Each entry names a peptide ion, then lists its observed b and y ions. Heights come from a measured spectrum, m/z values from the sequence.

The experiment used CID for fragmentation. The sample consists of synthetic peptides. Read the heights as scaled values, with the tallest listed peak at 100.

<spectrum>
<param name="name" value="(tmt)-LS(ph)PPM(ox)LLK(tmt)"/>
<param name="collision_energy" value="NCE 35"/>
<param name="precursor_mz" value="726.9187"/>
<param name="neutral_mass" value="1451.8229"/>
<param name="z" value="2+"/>
<m_z>343.254 376.276 472.296 489.360 510.253 602.444 704.358 749.479 846.532 943.585 1077.562 1110.583</m_z>
<int>7 13 2 4 24 2 4 2 2 100 4 1</int>
<ion>"b1" "y1" "y6^2" "y2" "b2" "y3" "b4" "y4" "y5" "y6" "b7" "y7"</ion>
</spectrum>

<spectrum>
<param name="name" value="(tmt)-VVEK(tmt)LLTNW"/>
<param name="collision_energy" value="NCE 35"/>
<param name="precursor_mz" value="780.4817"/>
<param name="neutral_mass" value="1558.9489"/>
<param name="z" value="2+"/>
<m_z>319.140 329.239 428.307 457.807 514.349 557.350 570.891 621.415 678.437 914.608 1003.614 1027.692 1132.656 1140.776 1231.725 1241.823</m_z>
<int>1 8 5 11 23 10 37 25 100 4 8 7 6 7 13 3</int>
<ion>"y2" "b1" "b2" "b4^2" "b5^2" "b3" "b6^2" "b7^2" "b8^2" "b4" "y6" "b5" "y7" "b6" "y8" "b7"</ion>
</spectrum>

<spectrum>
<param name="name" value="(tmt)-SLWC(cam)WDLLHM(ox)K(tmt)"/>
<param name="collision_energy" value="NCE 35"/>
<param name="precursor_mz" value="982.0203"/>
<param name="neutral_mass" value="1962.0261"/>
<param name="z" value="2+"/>
<m_z>317.202 376.276 430.286 523.311 616.366 660.370 674.341 720.868 767.381 773.454 776.396 794.386 823.923 886.538 962.476 1001.565 1077.503 1187.644 1190.587 1303.671 1347.675 1440.730 1533.754 1587.765 1646.839</m_z>
<int>7 20 20 11 22 21 2 2 3 9 20 3 17 39 11 8 100 10 32 49 13 26 8 5 3</int>
<ion>"b1" "y1" "b2" "y2" "b3" "y3" "y8^2" "b9^2" "y9^2" "y4" "b4" "b10^2" "y10^2" "y5" "b5" "y6" "b6" "y7" "b7" "b8" "y8" "b9" "y9" "b10" "y10"</ion>
</spectrum>

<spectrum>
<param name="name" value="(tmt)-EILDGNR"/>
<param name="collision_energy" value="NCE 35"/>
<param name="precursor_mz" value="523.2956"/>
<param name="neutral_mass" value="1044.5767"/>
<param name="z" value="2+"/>
<m_z>175.119 346.183 359.213 461.210 472.297 574.294 585.381 687.378 700.408 757.429 871.472</m_z>
<int>6 89 10 2 10 3 10 7 100 4 7</int>
<ion>"y1" "y3" "b1" "y4" "b2" "y5" "b3" "y6" "b4" "b5" "b6"</ion>
</spectrum>